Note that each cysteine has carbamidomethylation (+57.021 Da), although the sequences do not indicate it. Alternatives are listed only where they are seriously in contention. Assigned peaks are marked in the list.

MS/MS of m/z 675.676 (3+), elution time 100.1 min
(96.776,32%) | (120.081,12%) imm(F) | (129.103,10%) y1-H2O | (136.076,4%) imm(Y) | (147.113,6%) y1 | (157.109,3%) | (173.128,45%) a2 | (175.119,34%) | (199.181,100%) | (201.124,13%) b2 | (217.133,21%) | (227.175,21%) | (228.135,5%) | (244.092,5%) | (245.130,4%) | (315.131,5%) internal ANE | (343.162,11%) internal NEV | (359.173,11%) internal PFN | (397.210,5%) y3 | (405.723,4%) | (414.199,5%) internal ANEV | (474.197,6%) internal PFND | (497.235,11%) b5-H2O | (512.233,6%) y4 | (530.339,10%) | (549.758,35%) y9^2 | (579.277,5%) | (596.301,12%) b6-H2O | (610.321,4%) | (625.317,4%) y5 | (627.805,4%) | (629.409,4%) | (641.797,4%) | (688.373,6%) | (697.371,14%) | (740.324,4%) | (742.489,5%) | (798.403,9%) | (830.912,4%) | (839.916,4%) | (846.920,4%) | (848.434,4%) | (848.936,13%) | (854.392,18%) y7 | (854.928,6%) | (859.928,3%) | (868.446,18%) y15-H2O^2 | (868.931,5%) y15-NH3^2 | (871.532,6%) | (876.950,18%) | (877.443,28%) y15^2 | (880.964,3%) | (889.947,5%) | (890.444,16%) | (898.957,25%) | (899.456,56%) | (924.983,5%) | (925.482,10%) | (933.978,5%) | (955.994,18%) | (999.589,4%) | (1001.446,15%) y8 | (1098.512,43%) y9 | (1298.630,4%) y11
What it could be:
* SIANEVITVPFNDIDSYK, very high, 99%
Modifications: none | Calculated monoisotopic mass: 2024.0102 Da | Explained intensity: 40% | Bond coverage: 10 of 17 | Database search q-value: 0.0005 | Species: Bacillus subtilis | Residues whose order the peaks leave open: S1-I2, N4-I7, T8-V9, N12-D13, S16-Y17

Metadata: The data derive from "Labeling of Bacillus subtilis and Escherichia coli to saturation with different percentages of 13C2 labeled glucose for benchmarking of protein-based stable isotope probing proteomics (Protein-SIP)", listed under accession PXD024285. The study covers Escherichia coli and Bacillus subtilis subsp. subtilis 6051-HGW. Conditions of this sample: strain: ATCC 6051; material: cells; medium: Bacillus minimal medium with glucose; treatment: glucose-2-13C labeling; dose: 0% 13C2 glucose (natural abundance). The protease here was trypsin. Fragmentation was carried out by HCD, with Q Exactive Plus as the instrument.